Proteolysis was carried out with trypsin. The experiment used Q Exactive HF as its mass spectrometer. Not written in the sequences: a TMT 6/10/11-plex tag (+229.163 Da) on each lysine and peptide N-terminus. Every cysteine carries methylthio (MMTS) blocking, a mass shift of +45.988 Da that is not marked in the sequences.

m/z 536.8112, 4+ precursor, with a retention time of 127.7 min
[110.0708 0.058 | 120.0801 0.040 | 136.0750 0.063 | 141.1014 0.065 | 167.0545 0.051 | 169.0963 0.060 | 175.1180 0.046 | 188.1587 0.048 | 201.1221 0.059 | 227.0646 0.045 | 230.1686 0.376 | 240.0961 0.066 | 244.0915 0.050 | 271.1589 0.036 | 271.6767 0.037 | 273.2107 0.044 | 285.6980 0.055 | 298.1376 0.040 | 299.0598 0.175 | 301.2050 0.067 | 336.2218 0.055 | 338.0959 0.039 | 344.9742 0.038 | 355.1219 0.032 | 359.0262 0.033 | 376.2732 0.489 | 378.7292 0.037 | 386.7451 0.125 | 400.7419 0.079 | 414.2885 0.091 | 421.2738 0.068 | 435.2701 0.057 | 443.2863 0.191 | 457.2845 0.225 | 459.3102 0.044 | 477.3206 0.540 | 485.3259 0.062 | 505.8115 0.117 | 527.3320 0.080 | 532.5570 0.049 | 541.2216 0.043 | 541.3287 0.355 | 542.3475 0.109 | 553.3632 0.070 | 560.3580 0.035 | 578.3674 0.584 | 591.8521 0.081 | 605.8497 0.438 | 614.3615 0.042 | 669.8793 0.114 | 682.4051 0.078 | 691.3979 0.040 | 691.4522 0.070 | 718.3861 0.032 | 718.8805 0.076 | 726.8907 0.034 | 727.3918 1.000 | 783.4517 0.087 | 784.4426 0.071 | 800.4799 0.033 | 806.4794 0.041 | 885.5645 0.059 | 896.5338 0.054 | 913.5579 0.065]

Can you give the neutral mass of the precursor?
2143.216 Da, where the mass equals 4 times (m/z − 1.00728).

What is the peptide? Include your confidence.
ALRETLPAEQDLTTK (0.99)

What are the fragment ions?
y1 376.27
y2 477.32
y3 578.37
y4 691.45
y5 806.48
b1 301.21
b2 414.29
b3++ 285.70
b5 800.48
b5++ 400.74
b6 913.56
b6++ 457.28
b7++ 505.81
b8++ 541.33
b9++ 605.85
b10++ 669.88
b11++ 727.39
y2-H2O 459.31
y3-H2O 560.36
b3-NH3 553.36
b4-NH3 682.41
b5-NH3 783.45
b6-NH3 896.53
b11-H2O++ 718.39
b11-NH3++ 718.88
a1 273.21
a6 885.56
precursor-NH3++++ 532.56
internal-PA-CO 141.10
internal-PA 169.10
internal-QD 244.09
internal-PAE 298.14
internal-PAEQD 541.22
tag ion 230.17